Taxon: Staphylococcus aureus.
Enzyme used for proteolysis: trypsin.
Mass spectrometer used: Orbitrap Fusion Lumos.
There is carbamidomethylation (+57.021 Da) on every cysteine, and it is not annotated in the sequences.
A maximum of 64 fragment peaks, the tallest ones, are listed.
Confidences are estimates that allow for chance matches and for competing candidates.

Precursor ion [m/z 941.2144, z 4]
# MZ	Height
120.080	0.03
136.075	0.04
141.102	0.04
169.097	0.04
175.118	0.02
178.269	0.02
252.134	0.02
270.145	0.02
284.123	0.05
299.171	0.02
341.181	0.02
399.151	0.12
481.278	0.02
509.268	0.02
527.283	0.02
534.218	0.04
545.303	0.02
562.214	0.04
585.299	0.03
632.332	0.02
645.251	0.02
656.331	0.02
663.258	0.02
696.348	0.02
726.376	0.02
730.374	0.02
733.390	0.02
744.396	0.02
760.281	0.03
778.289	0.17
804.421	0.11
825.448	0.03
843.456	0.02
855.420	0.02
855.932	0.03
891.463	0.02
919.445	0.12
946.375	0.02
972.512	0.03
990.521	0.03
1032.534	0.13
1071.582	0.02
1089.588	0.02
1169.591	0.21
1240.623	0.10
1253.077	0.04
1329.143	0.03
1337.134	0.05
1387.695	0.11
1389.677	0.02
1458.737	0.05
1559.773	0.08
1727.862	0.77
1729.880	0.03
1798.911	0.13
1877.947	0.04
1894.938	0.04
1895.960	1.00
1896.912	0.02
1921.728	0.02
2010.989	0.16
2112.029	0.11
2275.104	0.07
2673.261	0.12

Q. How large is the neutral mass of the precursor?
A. In daltons, 3760.828, from (m/z − 1.00728) × 4.

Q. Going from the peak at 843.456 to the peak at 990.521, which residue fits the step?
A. The gap equals 147.065 and corresponds to phenylalanine (F), which has a residue mass of 147.068.

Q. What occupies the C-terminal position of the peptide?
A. R (arginine).

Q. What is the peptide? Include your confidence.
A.
1) GSVTSIQAVFVPADDYTDPAPATAFAHLDATTNLER - 0.99

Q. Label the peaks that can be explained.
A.
y18: 1895.960
y16: 1727.862
y10: 1169.591
y19: 2010.989
y9: 1032.534
y17: 1798.911
int PADD: 399.151
y8: 919.445
y25: 2673.261
y20: 2112.029
y12: 1387.695
y7: 804.421
y11: 1240.623
y14: 1559.773
y21: 2275.104
y13: 1458.737
y25(2+): 1337.134
int PAD: 284.123
immonium Y: 136.075
y23(2+): 1253.077
int PADDY: 562.214
int PA: 169.097
int PA-CO: 141.102
y18-H2O: 1877.947
y10(2+): 585.299
b9-H2O: 825.448
b10-H2O: 972.512
y16-NH3(2+): 855.932
b10: 990.521
immonium F: 120.080
int PAPATA: 509.268
y6: 733.390
b6-H2O: 527.283
y1: 175.118
int PAT: 270.145
b11: 1089.588
b9: 843.456
y16-H2O(2+): 855.420
int QAV: 299.171
int PADDYT: 663.258
b6: 545.303
b11-H2O: 1071.582
b8-H2O: 726.376
int APAT: 341.181
b7-NH3: 656.331
b8: 744.396
y5: 632.332
int PAT-H2O: 252.134

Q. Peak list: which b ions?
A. b6, b8, b9, b10 and b11.